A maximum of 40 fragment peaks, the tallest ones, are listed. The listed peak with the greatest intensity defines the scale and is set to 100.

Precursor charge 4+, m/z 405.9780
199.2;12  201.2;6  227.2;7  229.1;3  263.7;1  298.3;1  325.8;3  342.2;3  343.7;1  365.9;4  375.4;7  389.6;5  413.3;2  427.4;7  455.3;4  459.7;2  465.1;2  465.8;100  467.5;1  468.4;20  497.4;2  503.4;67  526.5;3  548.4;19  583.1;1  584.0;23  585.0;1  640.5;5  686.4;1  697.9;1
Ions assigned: 325.8 -> y3++, 375.4 -> y4++, 468.4 -> y5++, 548.4 -> y6++, 584.0 -> y7++, 640.5 -> y8++, 465.8 -> y9+++, 503.4 -> y10+++, 227.2 -> b2, 342.2 -> b3, 455.3 -> b4, 526.5 -> b5, 686.4 -> b6, 199.2 -> a2
Proposed peptide: ILDIAC(+57.02)WVHHK(+229.16)
Confidence in the match: firm
Modified residues: carbamidomethylation on C6 and a TMT 6/10/11-plex tag on K11; Elemental formula: C72[13C]4H118N19[15N]O17S; Precursor mass error: +1.2 ppm; Neutral mass: 1619.883 Da; Order taken from the database: H9-K11

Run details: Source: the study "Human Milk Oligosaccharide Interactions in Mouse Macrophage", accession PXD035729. Taxonomy: Mus musculus. Conditions of this sample: strain: RAW 264.7; material: macrophage cells; extract: streptavidin enrichment of probe-crosslinked proteins. Proteins were digested with trypsin. Fragmentation type: CID. Expect fragment mass errors of up to 0.5 m/z.